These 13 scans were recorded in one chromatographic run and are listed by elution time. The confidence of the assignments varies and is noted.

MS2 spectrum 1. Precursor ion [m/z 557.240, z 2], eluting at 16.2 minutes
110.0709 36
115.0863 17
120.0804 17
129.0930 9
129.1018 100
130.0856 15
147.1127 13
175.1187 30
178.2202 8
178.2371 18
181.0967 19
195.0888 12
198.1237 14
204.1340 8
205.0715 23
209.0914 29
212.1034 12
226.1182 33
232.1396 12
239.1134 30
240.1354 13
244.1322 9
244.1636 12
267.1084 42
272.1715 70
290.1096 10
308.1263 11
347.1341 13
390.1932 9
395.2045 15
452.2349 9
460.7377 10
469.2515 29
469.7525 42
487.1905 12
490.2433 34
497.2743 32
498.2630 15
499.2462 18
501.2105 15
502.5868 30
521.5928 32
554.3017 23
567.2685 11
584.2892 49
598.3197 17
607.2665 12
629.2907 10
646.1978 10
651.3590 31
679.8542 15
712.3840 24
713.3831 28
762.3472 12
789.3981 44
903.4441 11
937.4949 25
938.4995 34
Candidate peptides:
1. (pyro)-QPSS(ph)PGPQPR | 70%
2. (pyro)-QPS(ph)SPGPQPR | 5%
The doubt is over which residue is modified.
Ions assigned, assuming the first:
m/z 175.1187: y1
m/z 272.1715: y2
m/z 497.2743: y4
m/z 554.3017: y5
m/z 651.3590: y6
m/z 209.0914: b2
m/z 181.0967: a2

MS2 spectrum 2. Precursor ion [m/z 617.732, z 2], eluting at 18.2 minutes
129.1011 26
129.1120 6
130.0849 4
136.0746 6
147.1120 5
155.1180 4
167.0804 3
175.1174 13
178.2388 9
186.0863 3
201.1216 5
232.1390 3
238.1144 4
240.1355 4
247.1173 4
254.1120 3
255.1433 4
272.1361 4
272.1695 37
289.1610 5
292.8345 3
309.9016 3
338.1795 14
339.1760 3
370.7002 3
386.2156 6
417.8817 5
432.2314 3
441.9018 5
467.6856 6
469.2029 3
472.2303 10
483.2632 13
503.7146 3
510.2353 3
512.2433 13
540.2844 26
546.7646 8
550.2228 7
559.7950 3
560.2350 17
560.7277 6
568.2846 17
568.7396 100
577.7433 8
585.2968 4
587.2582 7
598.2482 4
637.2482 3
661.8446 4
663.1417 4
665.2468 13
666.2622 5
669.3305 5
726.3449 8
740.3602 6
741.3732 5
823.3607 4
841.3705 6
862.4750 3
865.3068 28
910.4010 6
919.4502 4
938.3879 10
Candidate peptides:
1. RDYDDMS(ph)PR | 80%
Ions assigned:
m/z 175.1174: y1
m/z 272.1695: y2
m/z 272.1361: b2
m/z 550.2228: b4
m/z 665.2468: b5
m/z 255.1433: y2-NH3
m/z 472.2303: y4-H3PO4
m/z 587.2582: y5-H3PO4
m/z 865.3068: b7-H3PO4
m/z 129.1120: a1
m/z 637.2482: a5
m/z 568.7396: parent-H3PO4 2+
m/z 136.0746: immonium Y

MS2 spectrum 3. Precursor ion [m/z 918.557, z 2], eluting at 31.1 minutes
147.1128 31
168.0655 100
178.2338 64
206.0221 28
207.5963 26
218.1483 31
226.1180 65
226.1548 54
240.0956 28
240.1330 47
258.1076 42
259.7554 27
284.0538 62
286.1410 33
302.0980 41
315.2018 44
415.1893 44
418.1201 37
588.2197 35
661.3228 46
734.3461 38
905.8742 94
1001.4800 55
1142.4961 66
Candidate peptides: no peptide assigned

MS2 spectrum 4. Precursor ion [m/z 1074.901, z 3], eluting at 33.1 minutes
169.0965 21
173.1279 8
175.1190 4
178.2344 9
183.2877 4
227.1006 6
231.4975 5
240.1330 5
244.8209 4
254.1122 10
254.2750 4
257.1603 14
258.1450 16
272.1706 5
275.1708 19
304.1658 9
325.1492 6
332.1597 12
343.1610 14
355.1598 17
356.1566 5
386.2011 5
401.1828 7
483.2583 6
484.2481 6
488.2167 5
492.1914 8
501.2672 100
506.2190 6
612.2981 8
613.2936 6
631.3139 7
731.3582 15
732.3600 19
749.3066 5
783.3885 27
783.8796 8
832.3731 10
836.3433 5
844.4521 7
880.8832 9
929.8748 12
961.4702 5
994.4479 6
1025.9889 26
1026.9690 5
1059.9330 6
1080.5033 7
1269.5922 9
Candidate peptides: no peptide assigned

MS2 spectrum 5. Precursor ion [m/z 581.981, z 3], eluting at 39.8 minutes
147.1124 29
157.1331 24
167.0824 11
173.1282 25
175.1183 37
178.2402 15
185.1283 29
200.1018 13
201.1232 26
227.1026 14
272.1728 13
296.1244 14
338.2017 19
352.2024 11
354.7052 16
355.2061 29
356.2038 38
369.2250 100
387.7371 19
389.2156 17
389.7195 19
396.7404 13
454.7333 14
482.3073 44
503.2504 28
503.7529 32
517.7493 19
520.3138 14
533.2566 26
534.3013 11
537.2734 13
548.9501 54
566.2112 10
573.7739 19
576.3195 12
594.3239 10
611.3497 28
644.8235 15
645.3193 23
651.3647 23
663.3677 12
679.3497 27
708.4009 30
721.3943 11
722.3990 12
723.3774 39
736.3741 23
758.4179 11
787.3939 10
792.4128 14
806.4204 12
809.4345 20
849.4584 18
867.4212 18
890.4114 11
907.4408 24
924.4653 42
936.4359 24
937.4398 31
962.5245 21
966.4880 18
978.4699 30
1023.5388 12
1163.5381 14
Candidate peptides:
1. EVHKQVVDSAYEVIK | 90%
PTMs: none
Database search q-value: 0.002
Species: Mus musculus
Ions assigned:
m/z 147.1124: y1
m/z 651.3647: y5
m/z 722.3990: y6
m/z 809.4345: y7
m/z 924.4653: y8
m/z 1023.5388: y9
m/z 758.4179: y13 2+
m/z 721.3943: b6
m/z 792.4128: y7-NH3
m/z 907.4408: y8-NH3
m/z 503.7529: y9-NH3 2+
m/z 352.2024: b6-H2O 2+
m/z 503.2504: b9-NH3 2+
m/z 201.1232: a2

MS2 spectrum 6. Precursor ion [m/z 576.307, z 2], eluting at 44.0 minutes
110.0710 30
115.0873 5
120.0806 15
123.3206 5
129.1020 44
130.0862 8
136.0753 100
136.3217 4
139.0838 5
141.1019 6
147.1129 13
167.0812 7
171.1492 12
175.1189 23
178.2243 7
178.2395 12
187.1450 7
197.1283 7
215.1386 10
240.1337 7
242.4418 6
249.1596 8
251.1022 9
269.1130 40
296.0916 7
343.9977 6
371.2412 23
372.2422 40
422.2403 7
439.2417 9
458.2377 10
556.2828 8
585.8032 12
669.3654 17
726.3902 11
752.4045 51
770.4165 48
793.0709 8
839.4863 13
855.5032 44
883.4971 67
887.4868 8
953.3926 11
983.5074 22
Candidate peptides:
1. GGGREVITIYS | 85%
PTMs: none
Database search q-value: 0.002
Ions assigned:
m/z 269.1130: y2
m/z 556.2828: b6
m/z 669.3654: b7
m/z 770.4165: b8
m/z 883.4971: b9
m/z 251.1022: y2-H2O
m/z 752.4045: b8-H2O
m/z 855.5032: a9
m/z 187.1450: int. IT-CO
m/z 197.1283: int. IT-H2O
m/z 215.1386: int. IT
m/z 136.0753: immonium Y

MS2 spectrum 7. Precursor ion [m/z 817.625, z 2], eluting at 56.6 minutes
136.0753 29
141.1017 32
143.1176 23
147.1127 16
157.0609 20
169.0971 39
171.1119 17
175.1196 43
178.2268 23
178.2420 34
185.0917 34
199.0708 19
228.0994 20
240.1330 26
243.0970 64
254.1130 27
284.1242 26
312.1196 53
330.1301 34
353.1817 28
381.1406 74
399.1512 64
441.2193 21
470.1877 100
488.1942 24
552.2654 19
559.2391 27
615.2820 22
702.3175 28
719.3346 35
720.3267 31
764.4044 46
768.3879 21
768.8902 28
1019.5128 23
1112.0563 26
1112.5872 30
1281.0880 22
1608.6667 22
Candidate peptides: none found

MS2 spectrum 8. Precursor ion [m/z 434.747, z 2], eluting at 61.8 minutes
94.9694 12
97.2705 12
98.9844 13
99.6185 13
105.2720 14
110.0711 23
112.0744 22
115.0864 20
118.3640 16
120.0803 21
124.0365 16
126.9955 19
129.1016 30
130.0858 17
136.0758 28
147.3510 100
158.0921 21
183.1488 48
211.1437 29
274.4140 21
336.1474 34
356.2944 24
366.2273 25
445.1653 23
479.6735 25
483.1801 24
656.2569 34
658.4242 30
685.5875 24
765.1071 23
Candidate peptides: not identified

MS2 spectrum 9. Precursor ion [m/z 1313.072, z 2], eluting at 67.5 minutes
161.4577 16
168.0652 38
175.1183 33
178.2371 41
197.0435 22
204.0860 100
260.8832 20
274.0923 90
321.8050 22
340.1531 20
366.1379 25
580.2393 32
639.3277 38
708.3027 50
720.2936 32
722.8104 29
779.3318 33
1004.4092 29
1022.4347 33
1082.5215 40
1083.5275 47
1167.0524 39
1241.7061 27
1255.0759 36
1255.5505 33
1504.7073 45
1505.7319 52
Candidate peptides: no peptide assigned

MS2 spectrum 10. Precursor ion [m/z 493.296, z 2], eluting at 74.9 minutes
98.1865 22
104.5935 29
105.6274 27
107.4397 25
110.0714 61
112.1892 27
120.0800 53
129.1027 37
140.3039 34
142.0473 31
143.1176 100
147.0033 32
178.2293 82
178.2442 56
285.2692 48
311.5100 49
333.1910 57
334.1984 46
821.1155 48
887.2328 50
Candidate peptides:
1. KKGLEPWK | 25%
Ions assigned:
m/z 333.1910: y2
m/z 129.1027: y1-H2O

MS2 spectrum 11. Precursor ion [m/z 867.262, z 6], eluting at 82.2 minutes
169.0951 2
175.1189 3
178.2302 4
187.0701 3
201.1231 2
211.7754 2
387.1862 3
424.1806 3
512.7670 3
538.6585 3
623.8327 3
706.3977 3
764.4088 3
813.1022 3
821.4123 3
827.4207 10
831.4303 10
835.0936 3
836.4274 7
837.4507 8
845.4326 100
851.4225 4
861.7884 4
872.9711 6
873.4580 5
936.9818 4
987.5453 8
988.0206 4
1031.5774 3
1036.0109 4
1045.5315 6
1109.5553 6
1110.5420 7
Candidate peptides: no confident match

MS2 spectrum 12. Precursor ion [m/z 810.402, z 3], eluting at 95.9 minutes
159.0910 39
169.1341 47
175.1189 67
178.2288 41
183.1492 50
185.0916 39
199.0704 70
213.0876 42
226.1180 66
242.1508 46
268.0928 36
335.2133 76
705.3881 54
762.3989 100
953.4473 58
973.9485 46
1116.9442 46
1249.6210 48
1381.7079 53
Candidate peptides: unassigned

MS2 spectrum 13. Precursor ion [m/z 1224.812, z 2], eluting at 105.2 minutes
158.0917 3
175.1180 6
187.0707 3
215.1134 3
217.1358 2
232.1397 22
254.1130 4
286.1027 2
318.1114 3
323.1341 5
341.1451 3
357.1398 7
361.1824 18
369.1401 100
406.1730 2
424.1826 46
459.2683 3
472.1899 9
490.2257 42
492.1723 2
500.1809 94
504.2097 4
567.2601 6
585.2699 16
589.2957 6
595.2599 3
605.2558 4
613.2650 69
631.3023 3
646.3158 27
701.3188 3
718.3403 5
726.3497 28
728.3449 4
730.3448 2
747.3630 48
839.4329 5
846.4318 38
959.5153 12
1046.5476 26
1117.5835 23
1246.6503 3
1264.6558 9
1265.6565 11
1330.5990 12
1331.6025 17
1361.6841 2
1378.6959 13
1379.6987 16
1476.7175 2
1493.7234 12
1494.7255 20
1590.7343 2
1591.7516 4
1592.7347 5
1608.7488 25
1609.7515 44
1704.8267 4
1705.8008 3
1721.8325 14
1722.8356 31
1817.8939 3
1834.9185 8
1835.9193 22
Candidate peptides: none found

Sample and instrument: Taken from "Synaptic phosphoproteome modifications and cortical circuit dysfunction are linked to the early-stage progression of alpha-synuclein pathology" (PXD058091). Sampled organism(s): Mus musculus. Conditions of this sample: strain: C57; material: sensorimotor cortex homogenate; treatment: alpha-synuclein preformed fibrils; time: 3 months post-injection; extract: phosphopeptide enrichment (PolyMAC). Cleaved with trypsin. Acquisition details: instrument Orbitrap Fusion Lumos, fragmentation HCD.